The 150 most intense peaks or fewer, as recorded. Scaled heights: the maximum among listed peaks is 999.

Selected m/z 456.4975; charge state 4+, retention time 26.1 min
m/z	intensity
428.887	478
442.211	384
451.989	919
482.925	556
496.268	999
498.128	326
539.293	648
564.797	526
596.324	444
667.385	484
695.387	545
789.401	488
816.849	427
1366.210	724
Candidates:
* GIRPDGVHTLDREMVK (prob. 90%)
Calculated monoisotopic mass: 1821.9520 Da; Explained intensity: 70%; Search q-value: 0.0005; Residues the ladder does not order: G1-D5, T9-E13, V15-K16
Matched peaks: y8^2 = 496.27; parent-H2O^4 = 451.99; b5 = 539.29; b13^3 = 482.93; b7 = 695.39; y9^2 = 564.80; b14^2 = 789.40; y11^3 = 428.89; b6 = 596.32

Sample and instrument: The sample originates from Arabidopsis thaliana. The sample: strain: Col-0; time: 2.5 weeks growth; medium: soil, 16 hour photoperiod. The protease here was trypsin. The data come from Q Exactive.